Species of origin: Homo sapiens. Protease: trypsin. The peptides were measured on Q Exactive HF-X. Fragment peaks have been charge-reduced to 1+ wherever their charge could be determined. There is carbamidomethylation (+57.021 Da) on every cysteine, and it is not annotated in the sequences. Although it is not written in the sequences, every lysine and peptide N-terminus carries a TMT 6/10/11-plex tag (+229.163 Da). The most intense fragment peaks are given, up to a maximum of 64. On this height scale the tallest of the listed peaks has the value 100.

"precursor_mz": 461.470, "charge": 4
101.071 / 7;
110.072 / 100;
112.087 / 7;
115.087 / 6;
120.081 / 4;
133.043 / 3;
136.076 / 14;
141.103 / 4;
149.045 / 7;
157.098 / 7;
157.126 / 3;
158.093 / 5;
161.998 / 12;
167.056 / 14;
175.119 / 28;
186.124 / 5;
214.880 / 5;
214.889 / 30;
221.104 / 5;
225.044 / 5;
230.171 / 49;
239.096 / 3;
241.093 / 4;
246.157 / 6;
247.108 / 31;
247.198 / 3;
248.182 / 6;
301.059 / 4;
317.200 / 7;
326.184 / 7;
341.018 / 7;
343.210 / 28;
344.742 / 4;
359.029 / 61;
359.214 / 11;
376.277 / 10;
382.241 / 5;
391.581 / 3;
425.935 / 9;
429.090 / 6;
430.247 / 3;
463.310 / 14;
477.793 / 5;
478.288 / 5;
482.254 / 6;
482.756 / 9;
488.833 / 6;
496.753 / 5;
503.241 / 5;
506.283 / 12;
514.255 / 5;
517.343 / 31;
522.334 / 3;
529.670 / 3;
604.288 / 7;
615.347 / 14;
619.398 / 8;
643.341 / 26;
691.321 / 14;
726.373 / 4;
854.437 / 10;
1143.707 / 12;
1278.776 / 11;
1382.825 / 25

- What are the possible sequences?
  EFHM(ox)QHPSTCPAR
Assignment confidence: very high

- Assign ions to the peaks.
  immonium H at 110.072; tag ion at 230.171; y1 at 175.119; y3 at 343.210; b3 at 643.341; a3 at 615.347; y6 at 691.321; b2 at 506.283; b1 at 359.214; b5-64 at 854.437; immonium Q at 101.071; y5 at 604.288; y3-17 at 326.184; immonium R-17 at 112.087; y2 at 246.157; y1-17 at 158.093; a2 at 478.288; y4 at 503.241; immonium F at 120.081; immonium C(cam) at 133.043